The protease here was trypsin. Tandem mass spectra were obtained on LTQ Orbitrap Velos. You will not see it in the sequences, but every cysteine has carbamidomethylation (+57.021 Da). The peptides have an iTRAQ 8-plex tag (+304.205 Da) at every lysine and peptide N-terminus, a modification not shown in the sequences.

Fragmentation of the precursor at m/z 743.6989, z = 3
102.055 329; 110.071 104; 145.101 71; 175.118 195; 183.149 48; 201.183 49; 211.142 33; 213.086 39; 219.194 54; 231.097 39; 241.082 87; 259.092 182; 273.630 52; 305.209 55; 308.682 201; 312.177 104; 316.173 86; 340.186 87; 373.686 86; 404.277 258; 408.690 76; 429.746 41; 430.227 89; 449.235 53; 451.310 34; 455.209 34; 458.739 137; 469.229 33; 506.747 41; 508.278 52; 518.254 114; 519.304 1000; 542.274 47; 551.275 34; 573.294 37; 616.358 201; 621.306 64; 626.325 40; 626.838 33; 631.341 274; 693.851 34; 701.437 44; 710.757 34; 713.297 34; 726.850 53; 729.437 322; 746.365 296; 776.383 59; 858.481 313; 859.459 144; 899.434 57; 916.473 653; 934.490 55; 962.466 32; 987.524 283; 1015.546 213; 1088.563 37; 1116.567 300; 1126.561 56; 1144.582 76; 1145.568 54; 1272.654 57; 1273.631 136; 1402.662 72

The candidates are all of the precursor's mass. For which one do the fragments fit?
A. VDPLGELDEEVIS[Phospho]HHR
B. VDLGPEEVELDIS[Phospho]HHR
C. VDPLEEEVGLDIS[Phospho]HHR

C = VDPLEEEVGLDIS[Phospho]HHR.

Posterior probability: 99%
Annotated peaks: E immonium = 102.055, H immonium = 110.071, y1 = 175.118, int(PL-CO) = 183.149, int(PL) = 211.142, int(DP) = 213.086, int(EE-CO) = 231.097, int(EE-H2O) = 241.082, int(EE) = 259.092, intact tag = 305.209, y2 = 312.177, y5-H3PO4++ = 316.173, int(PLE) = 340.186, y6-H3PO4++ = 373.686, b1 = 404.277, y7-H3PO4++ = 430.227, y3 = 449.235, int(DPLE) = 455.209, y8-H3PO4++ = 458.739, int(PLEE) = 469.229, y9-H3PO4++ = 508.278, y4-H3PO4 = 518.254, b2 = 519.304, b3 = 616.358, y5-H3PO4 = 631.341, b4 = 729.437, y6-H3PO4 = 746.365, b5 = 858.481, y8-H3PO4 = 916.473, b6 = 987.524, y9-H3PO4 = 1015.546, b7 = 1116.567, y10-H3PO4 = 1144.582, b9 = 1272.654, y11-H3PO4 = 1273.631, y12-H3PO4 = 1402.662